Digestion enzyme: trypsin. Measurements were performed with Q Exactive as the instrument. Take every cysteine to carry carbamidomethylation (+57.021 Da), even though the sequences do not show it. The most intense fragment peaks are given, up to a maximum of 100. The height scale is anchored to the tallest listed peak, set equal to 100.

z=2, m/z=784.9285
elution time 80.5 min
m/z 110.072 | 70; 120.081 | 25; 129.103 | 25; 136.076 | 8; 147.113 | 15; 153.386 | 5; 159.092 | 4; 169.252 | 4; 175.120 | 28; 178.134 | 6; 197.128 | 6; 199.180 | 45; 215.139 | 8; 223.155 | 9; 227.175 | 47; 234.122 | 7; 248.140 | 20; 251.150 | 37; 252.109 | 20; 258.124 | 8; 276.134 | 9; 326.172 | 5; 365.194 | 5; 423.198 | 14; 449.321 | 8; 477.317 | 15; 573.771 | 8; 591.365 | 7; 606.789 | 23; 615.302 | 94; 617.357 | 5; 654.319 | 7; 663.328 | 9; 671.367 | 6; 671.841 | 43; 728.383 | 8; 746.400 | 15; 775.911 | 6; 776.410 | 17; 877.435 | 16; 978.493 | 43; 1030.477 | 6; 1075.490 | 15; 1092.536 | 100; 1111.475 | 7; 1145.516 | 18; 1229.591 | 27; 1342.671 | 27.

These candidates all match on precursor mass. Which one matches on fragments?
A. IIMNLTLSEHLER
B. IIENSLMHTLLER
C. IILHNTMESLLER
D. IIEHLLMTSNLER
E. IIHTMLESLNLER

IILHNTMESLLER, listed as C.

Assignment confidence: very strong
Marked peaks:
| m/z | ion |
|---|---|
| 110.072 | Imm-H |
| 175.120 | y1 |
| 199.180 | a2 |
| 223.155 | internal LH-CO |
| 227.175 | b2 |
| 251.150 | internal LH |
| 252.109 | internal HN |
| 365.194 | y6-NH3++ |
| 449.321 | a4 |
| 477.317 | b4 |
| 591.365 | b5 |
| 606.789 | y10-NH3++ |
| 615.302 | y10++ |
| 617.357 | y5 |
| 663.328 | y11-NH3++ |
| 671.841 | y11++ |
| 728.383 | y12++ |
| 746.400 | y6 |
| 775.911 | parent-H2O++ |
| 776.410 | parent-NH3++ |
| 877.435 | y7 |
| 978.493 | y8 |
| 1075.490 | y9-NH3 |
| 1092.536 | y9 |
| 1229.591 | y10 |
| 1342.671 | y11 |